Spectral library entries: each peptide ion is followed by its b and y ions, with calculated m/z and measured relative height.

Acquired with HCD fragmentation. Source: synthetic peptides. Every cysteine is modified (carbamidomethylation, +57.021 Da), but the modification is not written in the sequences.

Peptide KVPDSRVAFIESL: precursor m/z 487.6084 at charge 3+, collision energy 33
132.102	98	y1
219.134	100	y2
228.171	31	b2
427.248	6	b8++
440.250	4	b4
500.782	27	b9++
557.324	16	b10++
608.329	6	y5
621.846	10	b11++
665.362	2	b12++
1000.557	4	b9

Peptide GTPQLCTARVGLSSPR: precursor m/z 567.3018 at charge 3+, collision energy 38
159.076	11	b2
175.119	21	y1
272.172	8	y2
359.204	4	y3
384.188	2	b4
446.236	9	y4
471.778	7	y9++
522.301	14	y10++
559.320	3	y5
602.317	55	y11++
616.341	16	y6
658.859	100	y12++
714.867	29	b14++
722.888	88	y13++
763.393	5	b15++
771.414	56	y14++

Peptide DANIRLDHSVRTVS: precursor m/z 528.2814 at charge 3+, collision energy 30
106.050	11	y1
187.071	26	b2
301.114	11	b3
393.217	37	y7++
462.267	5	y4
468.238	42	b8++
507.272	5	y9++
511.754	16	b9++
561.336	32	y5
585.323	21	y10++
641.865	32	y11++
648.367	84	y6
683.383	11	b6
689.863	16	b12++
698.886	100	y12++
734.405	11	y13++
739.397	21	b13++
785.426	16	y7
798.410	63	b7

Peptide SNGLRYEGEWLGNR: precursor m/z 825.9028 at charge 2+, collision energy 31
175.119	71	y1
202.082	16	b2
259.104	39	b3
289.162	6	y2
346.183	32	y3
459.267	23	y4
528.289	32	b5
645.347	87	y5
653.315	6	b11++
691.352	6	b6
696.855	6	y11++
725.365	16	y12++
774.389	16	y6
782.387	10	y13++
820.395	52	b7
831.411	94	y7
877.416	10	b8
960.453	39	y8
1006.459	100	b9
1123.517	81	y9
1192.538	39	b10
1305.622	39	b11
1362.644	19	b12
1449.723	6	y12
1476.687	29	b13

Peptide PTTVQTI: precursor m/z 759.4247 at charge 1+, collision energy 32
132.102	15	y1
199.108	40	b2
300.155	100	b3
361.208	16	y3
399.224	60	b4
527.282	45	b5
628.330	26	b6

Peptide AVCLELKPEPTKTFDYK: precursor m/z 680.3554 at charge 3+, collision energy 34
147.113	29	y1
171.113	37	b2
310.176	100	y2
331.143	44	b3
425.203	10	y3
444.228	3	b4
500.261	14	y8++
572.271	9	y4
573.270	10	b5
613.309	14	y10++
673.319	22	y5
677.356	14	y11++
686.354	3	b6
733.898	5	y12++
734.397	5	b13++
798.419	12	y13++
801.414	15	y6
854.961	11	y14++
865.445	8	b15++
902.462	7	y7
934.977	20	y15++
999.515	35	y8
1040.544	2	b9
1128.557	3	y9
1225.610	70	y10
1353.705	6	y11
1466.789	2	y12
1467.788	2	b13

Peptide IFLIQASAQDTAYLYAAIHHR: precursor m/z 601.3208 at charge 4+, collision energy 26
175.119	6	y1
261.160	43	b2
312.178	5	y2
374.244	39	b3
434.233	17	y7++
449.237	14	y3
487.328	15	b4
490.775	24	y8++
520.264	12	y13+++
562.321	14	y4
572.307	51	y9++
607.825	39	y10++
615.386	14	b5
658.349	42	y11++
686.424	14	b6
704.395	19	y6
715.862	100	y12++
779.892	60	y13++
815.410	44	y14++
858.926	29	y15++
867.458	20	y7
894.445	35	y16++
958.474	7	y17++
980.542	12	y8
1143.606	5	y9

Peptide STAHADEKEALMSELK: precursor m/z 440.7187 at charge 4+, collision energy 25
147.113	15	y1
189.087	16	b2
238.639	5	y4++
260.197	40	y2
304.160	7	y5++
347.493	2	b10+++
389.239	6	y3
397.183	2	b4
468.220	5	b5
476.271	100	y4
485.217	7	b9++
500.917	14	y13+++
520.736	28	b10++
524.596	65	y14+++
524.789	2	y9++
558.279	35	y15+++
577.278	54	b11++
583.247	7	b6
589.310	14	y10++
607.312	59	y5
642.798	4	b12++
646.824	5	y11++
682.342	17	y12++
712.290	8	b7
720.396	10	y6
750.872	4	y13++
791.433	7	y7
840.385	2	b8
920.476	7	y8
969.427	2	b9
1040.464	1	b10

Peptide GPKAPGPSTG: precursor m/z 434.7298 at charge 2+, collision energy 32
155.081	21	b2
177.087	50	y2
254.648	2	b6++
264.119	2	y3
283.176	14	b3
303.174	12	b7++
346.690	6	b8++
354.214	55	b4
361.172	8	y4
397.214	2	b9++
418.193	3	y5
451.266	6	b5
508.288	100	b6
515.246	20	y6
586.283	4	y7
605.341	2	b7
692.373	18	b8
714.378	7	y8

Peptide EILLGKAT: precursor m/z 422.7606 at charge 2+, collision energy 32
120.066	11	y1
191.103	5	y2
243.134	35	b2
245.155	2	y5++
301.697	4	y6++
319.198	20	y3
356.218	6	b3
376.219	100	y4
489.303	59	y5
602.387	35	y6
725.456	1	b7

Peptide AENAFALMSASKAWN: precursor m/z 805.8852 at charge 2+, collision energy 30
133.061	48	y1
201.087	39	b2
315.130	100	b3
319.140	34	y2
386.167	81	b4
518.272	28	y4
533.235	30	b5
604.273	32	b6
605.304	45	y5
676.341	33	y6
717.357	34	b7
763.373	94	y7
894.414	99	y8
1007.498	72	y9
1078.535	71	y10
1225.603	46	y11
1292.630	49	b13